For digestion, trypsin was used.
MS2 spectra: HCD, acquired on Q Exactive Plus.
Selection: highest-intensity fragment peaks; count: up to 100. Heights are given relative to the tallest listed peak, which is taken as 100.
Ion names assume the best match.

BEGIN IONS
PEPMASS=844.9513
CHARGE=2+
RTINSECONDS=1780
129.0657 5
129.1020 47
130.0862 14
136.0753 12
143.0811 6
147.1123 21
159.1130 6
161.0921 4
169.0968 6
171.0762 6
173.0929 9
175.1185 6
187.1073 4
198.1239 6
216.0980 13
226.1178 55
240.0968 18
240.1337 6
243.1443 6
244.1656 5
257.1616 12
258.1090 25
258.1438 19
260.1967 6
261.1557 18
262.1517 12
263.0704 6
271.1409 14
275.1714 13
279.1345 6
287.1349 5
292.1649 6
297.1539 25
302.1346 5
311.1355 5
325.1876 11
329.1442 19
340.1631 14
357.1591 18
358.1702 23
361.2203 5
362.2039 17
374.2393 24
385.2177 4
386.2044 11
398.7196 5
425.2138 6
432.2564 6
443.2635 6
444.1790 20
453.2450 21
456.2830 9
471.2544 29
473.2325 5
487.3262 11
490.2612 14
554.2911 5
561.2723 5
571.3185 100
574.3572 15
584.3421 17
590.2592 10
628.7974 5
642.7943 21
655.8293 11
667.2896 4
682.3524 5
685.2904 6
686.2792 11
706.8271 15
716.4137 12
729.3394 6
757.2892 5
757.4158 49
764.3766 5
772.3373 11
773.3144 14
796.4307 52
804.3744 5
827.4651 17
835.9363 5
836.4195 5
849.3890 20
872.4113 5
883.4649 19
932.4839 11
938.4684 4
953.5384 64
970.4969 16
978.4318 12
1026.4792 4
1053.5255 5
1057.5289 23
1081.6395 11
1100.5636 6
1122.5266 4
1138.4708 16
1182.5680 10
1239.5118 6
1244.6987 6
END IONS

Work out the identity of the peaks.
mz,ion
147.1123,y_1
275.1714,y_2
362.2039,y_3
490.2612,y_4
757.4158,y_7
953.5384,y_9
1081.6395,y_10
1244.6987,y_11
173.0929,b_2
358.1702,b_4
932.4839,b_9
1100.5636,b_11
129.1020,y_1-H2O
130.0862,y_1-NH3
257.1616,y_2-H2O
258.1438,y_2-NH3
473.2325,y_4-NH3
571.3185,y_5-H2O
340.1631,b_4-H2O
590.2592,b_6-H2O
655.8293,b_13-NH3++
835.9363,parent-H2O++
287.1349,TGQ internal
386.2044,AVQS internal
136.0753,imm(Y)

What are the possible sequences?
ATGQSYKPVPAVQSQK
Chance of being right: 99%
Other possibilities: nothing close

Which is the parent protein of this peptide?
Calcium-dependent secretion activator 2 (Cadps2, Q8BYR5), residues 592 to 607.